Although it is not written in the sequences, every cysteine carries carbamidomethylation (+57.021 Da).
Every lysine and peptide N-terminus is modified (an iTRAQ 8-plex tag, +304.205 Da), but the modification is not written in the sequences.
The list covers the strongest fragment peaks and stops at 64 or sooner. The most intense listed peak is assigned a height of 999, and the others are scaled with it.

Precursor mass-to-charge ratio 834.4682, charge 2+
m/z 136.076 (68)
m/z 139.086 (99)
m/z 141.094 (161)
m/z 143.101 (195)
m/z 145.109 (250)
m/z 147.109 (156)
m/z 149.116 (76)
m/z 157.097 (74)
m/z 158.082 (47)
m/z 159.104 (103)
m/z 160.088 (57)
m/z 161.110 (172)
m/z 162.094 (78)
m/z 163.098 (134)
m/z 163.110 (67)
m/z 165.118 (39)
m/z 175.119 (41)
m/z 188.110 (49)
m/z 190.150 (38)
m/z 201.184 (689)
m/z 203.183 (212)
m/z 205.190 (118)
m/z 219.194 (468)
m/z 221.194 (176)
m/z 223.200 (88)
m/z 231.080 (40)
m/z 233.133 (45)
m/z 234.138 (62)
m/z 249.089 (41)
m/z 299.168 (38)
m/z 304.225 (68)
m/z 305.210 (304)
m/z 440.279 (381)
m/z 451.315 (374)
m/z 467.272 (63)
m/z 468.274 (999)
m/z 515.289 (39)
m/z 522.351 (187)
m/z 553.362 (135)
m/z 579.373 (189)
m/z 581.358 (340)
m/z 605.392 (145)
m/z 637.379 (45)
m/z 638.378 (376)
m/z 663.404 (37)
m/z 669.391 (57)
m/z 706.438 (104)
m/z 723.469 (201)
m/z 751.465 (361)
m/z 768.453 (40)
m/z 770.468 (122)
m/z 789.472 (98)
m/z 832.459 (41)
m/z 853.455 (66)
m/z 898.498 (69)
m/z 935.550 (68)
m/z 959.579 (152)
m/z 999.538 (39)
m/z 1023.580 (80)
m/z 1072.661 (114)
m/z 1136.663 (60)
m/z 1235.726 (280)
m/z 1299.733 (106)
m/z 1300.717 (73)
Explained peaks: 136.08 is immonium Y | 305.21 is tag ion | 440.28 is a1 | 451.32 is y1 | 468.27 is b1 | 522.35 is y2 | 553.36 is a2 | 581.36 is b2 | 605.39 is y3-CH4SO | 638.38 is b3 | 669.39 is y3 | 706.44 is y4-CH4SO | 723.47 is a4 | 751.47 is b4 | 898.50 is b5 | 935.55 is b6-CH4SO | 999.54 is b6 | 1023.58 is y7-CH4SO | 1136.66 is y8-CH4SO
Proposed sequence: YLGLM[Oxidation]TM[Oxidation]AK
Estimated confidence: secure
Next best: -
Mods: oxidation on M5 and oxidation on M7
Molecular formula: C60[13C]14H126N16[15N]2O20S2
Share of listed intensity explained: 45%
Bonds covered: 8 of 8
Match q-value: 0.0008
Protein match: AP-2 complex subunit alpha (AP1alpha, B7FY75)
Residues: 404-412
Organism: Phaeodactylum tricornutum

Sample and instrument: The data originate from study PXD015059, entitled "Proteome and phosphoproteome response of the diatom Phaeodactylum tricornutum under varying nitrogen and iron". In terms of species, the sample is from Phaeodactylum tricornutum. The sample: material: cells. Digestion was done with trypsin. The measurements were made on LTQ Orbitrap Velos.